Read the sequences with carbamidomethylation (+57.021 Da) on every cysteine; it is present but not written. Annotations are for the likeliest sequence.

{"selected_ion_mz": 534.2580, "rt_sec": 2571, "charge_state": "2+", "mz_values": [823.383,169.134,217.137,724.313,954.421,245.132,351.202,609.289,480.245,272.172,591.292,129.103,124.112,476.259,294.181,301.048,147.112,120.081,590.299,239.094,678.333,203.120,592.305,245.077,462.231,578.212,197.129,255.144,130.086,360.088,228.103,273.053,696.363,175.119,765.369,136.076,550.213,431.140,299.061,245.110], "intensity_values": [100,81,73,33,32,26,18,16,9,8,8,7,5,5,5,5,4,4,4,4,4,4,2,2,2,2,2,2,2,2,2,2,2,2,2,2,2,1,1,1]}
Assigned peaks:
ion	m/z
imm. F	120.081
y(1)-H2O	129.103
y(1)-NH3	130.086
y(1)	147.112
a(2)	217.137
int(DE)	245.077
b(2)	245.132
y(2)	294.181
y(3)	351.202
int(DEEG)	431.140
y(4)-H2O	462.231
y(4)	480.245
y(5)	609.289
y(6)	724.313
y(7)	823.383
y(8)	954.421
Peptide matches:
#1 LMVDEEGFK (secure, 99%)
PTMs: none
Theoretical neutral mass: 1066.5005 Da
Error: +0.9 ppm
Intensity explained: 69%
Protein match: Cytosolic arginine sensor for mTORC1 subunit 1 (CASTOR1, Q8WTX7)
Neutral mass: 1066.501 Da

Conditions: Taxonomy: Homo sapiens. For these spectra the fragmentation method was HCD.